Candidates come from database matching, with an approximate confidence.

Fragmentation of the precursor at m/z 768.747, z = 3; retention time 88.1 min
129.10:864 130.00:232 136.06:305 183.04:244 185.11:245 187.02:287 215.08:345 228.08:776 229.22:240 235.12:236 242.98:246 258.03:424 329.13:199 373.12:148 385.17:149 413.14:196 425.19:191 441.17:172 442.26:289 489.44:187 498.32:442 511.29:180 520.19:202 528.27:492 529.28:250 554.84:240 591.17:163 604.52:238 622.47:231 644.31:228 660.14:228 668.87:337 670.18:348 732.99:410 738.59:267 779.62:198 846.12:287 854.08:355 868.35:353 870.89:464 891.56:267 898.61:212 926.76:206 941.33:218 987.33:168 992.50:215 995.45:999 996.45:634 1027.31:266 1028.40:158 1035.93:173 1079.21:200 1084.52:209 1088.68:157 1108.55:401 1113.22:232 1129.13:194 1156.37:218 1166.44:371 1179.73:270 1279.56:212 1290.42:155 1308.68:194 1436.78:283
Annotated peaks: y8 at 995.45, y1-H2O at 129.10, b2 at 228.08, y4 at 528.27, y8 2+ at 498.32, y9 at 1108.55, b8 at 868.35, y12 at 1436.78, y10 at 1179.73, y17 3+ at 660.14, y3-H2O at 413.14, y11 at 1308.68, y4-NH3 at 511.29
Match: LNVEAELVQEALPQELPHFK
Probability correct: 0.90
Modified residues: none; Formula: C105H166N26O32; Calculated mass: 2303.2161 Da; Explained intensity: 31%; Bonds covered: 8 of 19; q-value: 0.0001; Measured neutral mass: 2303.219 Da; Residues whose order the peaks leave open: L1-N2, E4-V8, P13-L16, P17-K20

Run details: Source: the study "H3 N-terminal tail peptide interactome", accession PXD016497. Derived from Xenopus laevis. Recorded for this sample: material: egg extract; extract: biotinylated H3.3 N-terminal tail peptide pull-down, streptavidin beads. Proteolysis: trypsin. Note that the data were acquired on Orbitrap Fusion with HCD fragmentation. Fragment masses are of low resolution, good to about 0.5 m/z.